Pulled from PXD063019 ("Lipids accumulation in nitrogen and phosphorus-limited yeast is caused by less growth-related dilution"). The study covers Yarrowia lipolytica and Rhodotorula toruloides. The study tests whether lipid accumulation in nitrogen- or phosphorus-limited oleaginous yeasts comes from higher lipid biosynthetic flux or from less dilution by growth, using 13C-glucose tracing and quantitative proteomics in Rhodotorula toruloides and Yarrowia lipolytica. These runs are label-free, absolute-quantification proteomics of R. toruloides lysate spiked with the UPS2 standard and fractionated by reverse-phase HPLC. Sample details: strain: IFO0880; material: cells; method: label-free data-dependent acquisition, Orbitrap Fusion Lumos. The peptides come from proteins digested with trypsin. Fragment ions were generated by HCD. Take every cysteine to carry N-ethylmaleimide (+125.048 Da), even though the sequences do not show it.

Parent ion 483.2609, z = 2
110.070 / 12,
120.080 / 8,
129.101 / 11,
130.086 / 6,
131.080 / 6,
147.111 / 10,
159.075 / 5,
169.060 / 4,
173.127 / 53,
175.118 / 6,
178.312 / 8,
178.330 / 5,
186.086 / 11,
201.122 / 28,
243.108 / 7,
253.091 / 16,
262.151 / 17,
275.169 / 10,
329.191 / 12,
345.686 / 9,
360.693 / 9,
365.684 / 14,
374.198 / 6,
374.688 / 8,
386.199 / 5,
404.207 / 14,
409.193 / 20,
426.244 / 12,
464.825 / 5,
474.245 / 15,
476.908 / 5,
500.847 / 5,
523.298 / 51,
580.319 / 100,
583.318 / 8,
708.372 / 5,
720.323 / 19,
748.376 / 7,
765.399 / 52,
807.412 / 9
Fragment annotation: a2+ at 173.13 | y1+ at 175.12 | internal-GQ at 186.09 | b2+ at 201.12 | internal-GQG at 243.11 | y5++ at 262.15 | y3+ at 329.19 | y8-NH3++ at 374.69 | b4+ at 386.20 | y4+ at 426.24 | prec-H2O++ at 474.25 | y5+ at 523.30 | y6+ at 580.32 | y7+ at 708.37 | y8-NH3+ at 748.38 | y8+ at 765.40
Ranked matches:
1. SLGQGPPPGR (prob. 0.99)
Formula: C41H68N14O13
Calculated monoisotopic mass: 964.5090 Da
Bonds covered: 7 of 9
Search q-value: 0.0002
Precursor neutral mass: 964.507 Da
Specificity: one end was not made by the enzyme
Order taken from the database: S1-L2, P8-G9